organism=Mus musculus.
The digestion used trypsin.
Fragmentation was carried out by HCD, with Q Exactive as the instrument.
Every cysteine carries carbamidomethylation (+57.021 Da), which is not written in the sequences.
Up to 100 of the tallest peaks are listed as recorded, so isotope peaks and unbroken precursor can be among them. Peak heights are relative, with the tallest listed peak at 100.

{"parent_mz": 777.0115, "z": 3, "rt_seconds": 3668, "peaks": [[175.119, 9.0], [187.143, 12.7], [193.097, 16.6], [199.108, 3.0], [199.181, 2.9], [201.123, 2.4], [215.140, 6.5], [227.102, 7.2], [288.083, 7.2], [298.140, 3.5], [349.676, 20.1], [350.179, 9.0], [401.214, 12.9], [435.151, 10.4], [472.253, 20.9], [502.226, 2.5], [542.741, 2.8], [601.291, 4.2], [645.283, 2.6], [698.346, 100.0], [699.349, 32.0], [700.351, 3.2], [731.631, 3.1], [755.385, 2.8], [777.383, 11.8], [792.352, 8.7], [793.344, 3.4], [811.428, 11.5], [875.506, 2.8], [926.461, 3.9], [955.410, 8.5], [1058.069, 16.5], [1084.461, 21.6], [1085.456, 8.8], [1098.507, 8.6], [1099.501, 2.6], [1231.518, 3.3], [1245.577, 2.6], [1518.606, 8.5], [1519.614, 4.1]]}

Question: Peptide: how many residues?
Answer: Residue count: 19.

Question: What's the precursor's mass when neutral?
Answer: Computed: 2328.013 Da. Method: (m/z − 1.00728) × 3.

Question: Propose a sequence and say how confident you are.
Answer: K(gg)EDGTFYEFGDDIPEAPER
Reliability: very high

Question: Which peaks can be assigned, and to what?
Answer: 175.119 y1 | 199.108 internal PE-CO | 227.102 internal PE | 288.083 internal GDD | 298.140 internal PEA | 349.676 y6++ | 350.179 y6++ isotope | 401.214 y3 | 435.151 internal FGDD | 472.253 y4 | 542.741 b8++ | 601.291 y5 | 645.283 b5 | 698.346 y6 | 699.349 y6 isotope | 700.351 y6 2nd isotope | 792.352 b6 | 811.428 y7 | 926.461 y8 | 955.410 b7 | 1084.461 b8 | 1085.456 b8 isotope | 1098.507 y10 | 1231.518 b9 | 1245.577 y11 | 1518.606 b12 | 1519.614 b12 isotope

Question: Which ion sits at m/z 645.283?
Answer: m/z 645.283 = b5; the first 5 residues (KEDGT), charge 1+.

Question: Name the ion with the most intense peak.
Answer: Ion: y6. m/z: 698.346. Corresponds to the last 6 residues (PEAPER), charge 1+.